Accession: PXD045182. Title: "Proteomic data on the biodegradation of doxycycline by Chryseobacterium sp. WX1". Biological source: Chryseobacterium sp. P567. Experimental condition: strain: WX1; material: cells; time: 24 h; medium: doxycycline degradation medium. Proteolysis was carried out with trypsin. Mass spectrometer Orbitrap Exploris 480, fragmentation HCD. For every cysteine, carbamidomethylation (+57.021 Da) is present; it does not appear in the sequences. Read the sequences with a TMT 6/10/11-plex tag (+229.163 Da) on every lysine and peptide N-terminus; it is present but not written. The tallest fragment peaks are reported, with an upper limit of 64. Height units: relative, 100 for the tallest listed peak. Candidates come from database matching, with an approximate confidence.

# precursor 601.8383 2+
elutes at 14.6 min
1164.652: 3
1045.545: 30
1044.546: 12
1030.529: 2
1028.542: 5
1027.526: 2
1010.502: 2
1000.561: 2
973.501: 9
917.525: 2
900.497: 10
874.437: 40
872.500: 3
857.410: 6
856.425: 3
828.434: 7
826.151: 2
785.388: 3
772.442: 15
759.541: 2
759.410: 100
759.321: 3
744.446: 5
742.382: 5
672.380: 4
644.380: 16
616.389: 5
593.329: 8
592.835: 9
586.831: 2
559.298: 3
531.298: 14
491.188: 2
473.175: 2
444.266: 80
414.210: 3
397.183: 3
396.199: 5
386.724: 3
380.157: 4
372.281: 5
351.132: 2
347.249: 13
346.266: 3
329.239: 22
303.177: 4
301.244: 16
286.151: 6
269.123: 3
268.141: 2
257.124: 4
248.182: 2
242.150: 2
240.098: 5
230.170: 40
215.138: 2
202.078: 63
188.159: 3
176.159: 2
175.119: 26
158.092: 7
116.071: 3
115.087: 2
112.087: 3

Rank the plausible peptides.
{"VN(+0.98)SLQQQR": "almost certain"}

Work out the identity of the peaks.
y1 175.12 | y2 303.18 | y4 559.30 | y5 672.38 | y6 759.41 | y7 874.44 | b1 329.24 | b2 444.27 | b3 531.30 | b4 644.38 | b5 772.44 | b6 900.50 | y1-NH3 158.09 | y2-NH3 286.15 | y3-NH3 414.21 | y6-NH3 742.38 | y7-H2O 856.43 | y7-NH3 857.41 | a1 301.24 | a4 616.39 | a5 744.45 | a6 872.50 | precursor-H2O^2 592.84 | precursor-NH3^2 593.33 | internal LQ 242.15 | internal QQ 257.12 | R-NH3 immonium 112.09 | intact tag 230.17

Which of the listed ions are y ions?
y1, y2, y4, y5, y6 and y7.